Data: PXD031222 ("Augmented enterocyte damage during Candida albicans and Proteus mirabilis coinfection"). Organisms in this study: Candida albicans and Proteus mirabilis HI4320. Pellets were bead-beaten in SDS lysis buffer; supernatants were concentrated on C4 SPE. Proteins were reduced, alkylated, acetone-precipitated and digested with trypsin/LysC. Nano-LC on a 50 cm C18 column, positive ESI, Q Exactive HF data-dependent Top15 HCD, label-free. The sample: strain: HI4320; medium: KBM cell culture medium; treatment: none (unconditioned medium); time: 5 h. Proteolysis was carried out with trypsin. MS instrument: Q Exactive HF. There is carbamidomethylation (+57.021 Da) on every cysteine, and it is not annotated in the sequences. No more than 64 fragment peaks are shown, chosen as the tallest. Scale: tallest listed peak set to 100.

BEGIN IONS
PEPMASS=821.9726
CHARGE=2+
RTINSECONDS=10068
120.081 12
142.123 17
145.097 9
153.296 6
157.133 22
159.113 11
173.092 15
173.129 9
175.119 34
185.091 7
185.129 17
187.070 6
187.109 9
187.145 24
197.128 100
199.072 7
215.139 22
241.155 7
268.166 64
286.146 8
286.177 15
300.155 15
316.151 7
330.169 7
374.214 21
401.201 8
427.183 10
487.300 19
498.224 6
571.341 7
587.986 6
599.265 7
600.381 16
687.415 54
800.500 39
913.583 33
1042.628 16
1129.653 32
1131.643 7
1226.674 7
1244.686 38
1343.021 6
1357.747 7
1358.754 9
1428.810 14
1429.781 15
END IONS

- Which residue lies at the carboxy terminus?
  Arginine [R].

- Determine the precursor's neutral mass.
  A neutral mass of 1641.931 Da follows from (m/z − 1.00728) × 2.

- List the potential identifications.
  ITALDSELLSLLAQR
How sure: near certain

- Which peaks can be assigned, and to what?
  y(1) = 175.119; y(3) = 374.214; y(4) = 487.300; y(5) = 600.381; y(6) = 687.415; y(7) = 800.500; y(8) = 913.583; y(9) = 1042.628; y(10) = 1129.653; y(11) = 1244.686; y(13) = 1428.810; b(2) = 215.139; b(3) = 286.177; y(11)-H2O = 1226.674; b(2)-H2O = 197.128; b(3)-H2O = 268.166; a(2) = 187.145; int TA-CO = 145.097; int AL-CO = 157.133; int TA = 173.092; int AL = 185.129; int ALD = 300.155; int LDS = 316.151; int SEL = 330.169; int TALD = 401.201